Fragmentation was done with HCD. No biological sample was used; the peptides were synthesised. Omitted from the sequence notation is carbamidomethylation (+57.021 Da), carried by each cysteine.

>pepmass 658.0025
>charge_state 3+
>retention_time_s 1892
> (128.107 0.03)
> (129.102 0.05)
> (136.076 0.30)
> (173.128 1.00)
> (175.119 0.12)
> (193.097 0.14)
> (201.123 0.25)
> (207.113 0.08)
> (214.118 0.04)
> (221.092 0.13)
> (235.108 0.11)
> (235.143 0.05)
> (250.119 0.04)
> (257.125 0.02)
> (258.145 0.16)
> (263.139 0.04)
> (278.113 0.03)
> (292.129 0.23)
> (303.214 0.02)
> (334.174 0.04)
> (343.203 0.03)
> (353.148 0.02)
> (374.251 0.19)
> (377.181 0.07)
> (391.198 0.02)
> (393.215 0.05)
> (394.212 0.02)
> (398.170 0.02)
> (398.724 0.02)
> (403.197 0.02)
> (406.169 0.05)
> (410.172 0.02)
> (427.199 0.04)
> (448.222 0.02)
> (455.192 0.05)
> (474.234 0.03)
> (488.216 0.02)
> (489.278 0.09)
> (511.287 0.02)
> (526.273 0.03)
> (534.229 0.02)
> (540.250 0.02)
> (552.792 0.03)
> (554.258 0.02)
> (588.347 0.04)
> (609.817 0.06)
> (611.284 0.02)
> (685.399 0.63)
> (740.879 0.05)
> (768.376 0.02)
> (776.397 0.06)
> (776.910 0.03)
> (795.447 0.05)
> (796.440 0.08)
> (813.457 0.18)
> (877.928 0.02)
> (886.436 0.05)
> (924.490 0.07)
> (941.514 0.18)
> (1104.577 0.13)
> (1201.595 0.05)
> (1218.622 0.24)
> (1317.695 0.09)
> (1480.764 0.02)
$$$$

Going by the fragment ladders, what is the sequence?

Precursor at m/z 658.0025 and 3+, hence neutral mass 1970.986 Da.

For the y series, read from the C-terminus and start from water plus a proton (19.018):
y1 175.119: +156.101 = R
y2 303.214: +128.095 = K
y3 374.251: +71.037 = A
y4 489.278: +115.027 = D
y5 588.347: +99.069 = V
y6 685.399: +97.052 = P
y7 813.457: +128.058 = Q
y8 941.514: +128.057 = Q
y9 1104.577: +163.063 = Y
y10 1218.622: +114.045 = N
y11 1317.695: +99.073 = V
y12 1480.764: +163.069 = Y
Whole peptide (MH+) minus the last y ion: 491.23 = a stretch that the mass alone does not identify

b ions, from the N-terminus, starting at a proton (1.007):
b2 201.123: +200.116 = a gap that fits L/I + S, or T + V (order open)
b3 258.145: +57.022 = G

Given the precursor mass, the b ion at 258.145 and the y ion at 1480.764 break bonds that are 234.09 apart: a gap that fits A + Y, or F + S (order open)

From these steps alone: <gap 200.116>G<gap 234.09>YVNYQQPVDAKR.

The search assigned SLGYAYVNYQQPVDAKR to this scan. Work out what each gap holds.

200.116 Da is SL, whose residues add up to 200.116.
234.09 Da is YA, whose residues add up to 234.100.
Peptide mass: 1970.985 Da (calculated).

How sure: 0.99
Fragment matches:
173.13 a2
685.40 y6
136.08 imm(Y)
201.12 b2
1218.62 y10
292.13 internal YQ
374.25 y3
813.46 y7
941.51 y8
258.15 b3
193.10 internal GY-28
221.09 internal GY
1104.58 y9
175.12 y1
235.11 internal YA
489.28 y4
1317.70 y11
207.11 internal YA-28
377.18 internal YVN
924.49 y8-17
776.40 y13^2+
609.82 y10^2+
235.14 internal YV-28
455.19 internal GYAY
740.88 y12^2+
1201.60 y10-17
406.17 internal NYQ
795.45 y7-18
886.44 y15^2+
263.14 internal YV
588.35 y5
214.12 internal VN
250.12 internal NY-28
334.17 internal LGY
474.23 b5-18
278.11 internal NY
552.79 y9^2+
343.20 y6^2+
303.21 y2
534.23 internal NYQQ
398.17 internal YAY
511.29 internal PVDAK
448.22 internal AYVN
257.13 internal QQ
403.20 b4-18
1480.76 y12
877.93 y15-17^2+